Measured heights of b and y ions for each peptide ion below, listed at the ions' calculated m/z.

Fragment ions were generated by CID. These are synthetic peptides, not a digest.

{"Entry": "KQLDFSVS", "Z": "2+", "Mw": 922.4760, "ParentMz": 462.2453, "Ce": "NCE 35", "mass_to_charge": [205.118, 292.150, 360.190, 370.245, 409.724, 439.219, 485.272, 554.246, 632.340, 667.330, 719.372, 818.441], "height": [6, 6, 3, 11, 68, 10, 8, 7, 15, 3, 30, 100], "ion": ["y2", "y3", "b6++", "b3", "b7++", "y4", "b4", "y5", "b5", "y6", "b6", "b7"]}

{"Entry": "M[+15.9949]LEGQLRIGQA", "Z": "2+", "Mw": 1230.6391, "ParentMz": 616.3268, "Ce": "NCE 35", "mass_to_charge": [218.114, 261.127, 275.135, 388.219, 390.169, 422.721, 447.191, 479.263, 486.267, 507.774, 542.809, 544.320, 571.803, 575.249, 657.404, 688.333, 785.463, 842.484, 844.435, 957.519, 971.527, 1014.540], "height": [3, 13, 6, 15, 9, 1, 3, 3, 2, 2, 3, 42, 100, 13, 27, 16, 8, 29, 44, 31, 70, 11], "ion": ["y2", "b2", "y3", "y4", "b3", "b7++", "b4", "b8++", "y9++", "b9++", "y10++", "y5", "b10++", "b5", "y6", "b6", "y7", "y8", "b7", "b8", "y9", "b9"]}

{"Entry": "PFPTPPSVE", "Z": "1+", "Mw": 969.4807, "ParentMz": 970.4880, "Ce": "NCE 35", "mass_to_charge": [431.214, 443.229, 528.266, 540.282, 629.314, 724.366, 726.367, 823.435, 873.435], "height": [4, 1, 100, 3, 1, 3, 39, 21, 6], "ion": ["y4", "b4", "y5", "b5", "y6", "b7", "y7", "b8", "y8"]}

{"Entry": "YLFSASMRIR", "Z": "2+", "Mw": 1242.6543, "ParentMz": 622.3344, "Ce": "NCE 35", "mass_to_charge": [175.119, 277.155, 288.203, 331.692, 367.211, 410.727, 424.223, 444.304, 478.737, 484.261, 511.255, 535.279, 540.803, 575.345, 582.292, 662.377, 669.324, 733.414, 800.365, 820.446, 956.466, 967.514, 1069.550, 1080.598], "height": [8, 58, 25, 4, 12, 21, 12, 12, 8, 100, 8, 8, 38, 21, 25, 38, 12, 29, 8, 50, 58, 54, 83, 4], "ion": ["y1", "b2", "y2", "y5++", "y6++", "y7++", "b3", "y3", "b8++", "y8++", "b4", "b9++", "y9++", "y4", "b5", "y5", "b6", "y6", "b7", "y7", "b8", "y8", "b9", "y9"]}